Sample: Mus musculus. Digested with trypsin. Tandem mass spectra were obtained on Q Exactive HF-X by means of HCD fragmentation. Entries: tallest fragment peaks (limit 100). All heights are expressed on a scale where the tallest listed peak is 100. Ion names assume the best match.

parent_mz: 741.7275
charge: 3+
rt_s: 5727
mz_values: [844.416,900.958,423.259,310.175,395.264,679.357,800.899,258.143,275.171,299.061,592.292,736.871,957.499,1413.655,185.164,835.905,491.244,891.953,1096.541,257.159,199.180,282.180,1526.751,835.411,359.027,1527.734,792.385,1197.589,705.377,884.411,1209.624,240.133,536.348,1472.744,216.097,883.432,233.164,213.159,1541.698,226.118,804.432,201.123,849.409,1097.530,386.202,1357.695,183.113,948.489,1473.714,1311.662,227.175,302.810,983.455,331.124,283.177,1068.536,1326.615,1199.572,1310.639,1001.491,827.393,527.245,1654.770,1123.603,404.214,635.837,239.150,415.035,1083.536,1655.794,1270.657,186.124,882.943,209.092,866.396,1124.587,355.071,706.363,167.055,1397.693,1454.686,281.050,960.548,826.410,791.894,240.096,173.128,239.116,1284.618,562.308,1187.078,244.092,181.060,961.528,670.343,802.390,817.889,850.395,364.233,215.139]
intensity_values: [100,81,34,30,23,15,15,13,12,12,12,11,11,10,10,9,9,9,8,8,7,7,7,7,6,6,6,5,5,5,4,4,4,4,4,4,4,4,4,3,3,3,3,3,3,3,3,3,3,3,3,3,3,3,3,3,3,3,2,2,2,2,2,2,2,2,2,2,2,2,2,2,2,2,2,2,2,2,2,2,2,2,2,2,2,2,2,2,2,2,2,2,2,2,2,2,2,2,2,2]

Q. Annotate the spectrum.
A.
y2 275.171
y3 404.214
y4 491.244
y5 592.292
y6 705.377
y8 960.548
y9 1123.603
y9^2 562.308
y10^2 635.837
y11 1357.695
y11^2 679.357
y12 1472.744
y12^2 736.871
y13^2 800.899
y14^2 844.416
y15^2 900.958
y16^2 957.499
b3 310.175
b4 423.259
b5 536.348
y2-H2O 257.159
y2-NH3 258.143
y3-H2O 386.202
y13-H2O^2 791.894
y13-NH3^2 792.385
y14-H2O^2 835.411
y14-NH3^2 835.905
y15-H2O^2 891.953
y16-H2O^2 948.489
b10-NH3 1083.536
a2 183.113
a3 282.180
a4 395.264
internal LS-CO 173.128
internal VI-CO 185.164
internal IL-CO 199.180
internal LS 201.123
internal VI 213.159
internal LT 215.139
internal SQ 216.097
internal IL 227.175
internal QD 244.092
internal SQD 331.124

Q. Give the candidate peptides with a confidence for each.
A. [Gln->pyro-Glu]-QVVILSQDSFYRVLTSEQK (99%)

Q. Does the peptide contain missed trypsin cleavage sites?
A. 1 found, after R12.

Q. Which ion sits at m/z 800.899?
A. Identity of m/z 800.899: y13^2 - the last 13 residues (QDSFYRVLTSEQK), charge 2+.

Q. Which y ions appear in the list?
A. y2, y3, y4, y5, y6, y8, y9, y10, y11, y12, y13, y14, y15 and y16.